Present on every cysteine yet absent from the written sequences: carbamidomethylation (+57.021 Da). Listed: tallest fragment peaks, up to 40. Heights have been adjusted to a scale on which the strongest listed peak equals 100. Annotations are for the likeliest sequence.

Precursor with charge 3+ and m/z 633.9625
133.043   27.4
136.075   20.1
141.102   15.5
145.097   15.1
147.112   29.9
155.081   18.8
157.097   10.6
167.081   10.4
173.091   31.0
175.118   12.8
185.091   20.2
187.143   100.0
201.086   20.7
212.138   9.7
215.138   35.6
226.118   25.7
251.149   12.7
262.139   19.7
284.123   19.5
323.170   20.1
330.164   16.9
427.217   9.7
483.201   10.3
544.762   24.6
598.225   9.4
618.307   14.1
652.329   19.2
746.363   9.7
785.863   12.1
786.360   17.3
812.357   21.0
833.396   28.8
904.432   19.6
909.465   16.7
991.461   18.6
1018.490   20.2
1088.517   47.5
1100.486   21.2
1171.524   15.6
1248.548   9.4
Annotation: C(cam) immonium (133.043), y1 (147.112), PS-CO internal (157.097), PS-H2O internal (167.081), PS internal (185.091), a2 (187.143), b2 (215.138), PQ internal (226.118), y2 (262.139), PPQ internal (323.170), b3 (330.164), b4 (427.217), PPQC internal (483.201), y10 2+ (544.762), y5 (618.307), b6 (652.329), y6 (746.363), y14 2+ (785.863), y14 2+ 13C (786.360), b7 (812.357), y7 (833.396), y8 (904.432), y9 (991.461), y10 (1088.517), y11 (1248.548)
Best hit: TLDPPQCPSASQEQVDK, probability 0.99
Mods: only the fixed ones
Chemical formula: C78H126N22O31S
Theoretical neutral mass: 1898.8680 Da
Mass error: -1.2 ppm
Bonds covered: 12 of 16
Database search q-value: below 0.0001
Organism: Sparus aurata
Order not fixed by the main ion series: T1-L2, P5-Q6, E13-V15

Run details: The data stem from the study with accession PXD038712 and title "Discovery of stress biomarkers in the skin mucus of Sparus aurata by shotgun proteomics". Sample species: Sparus aurata. Sample details: material: skin mucus; treatment: hypoxia. Digested with trypsin. Data acquired on Q Exactive.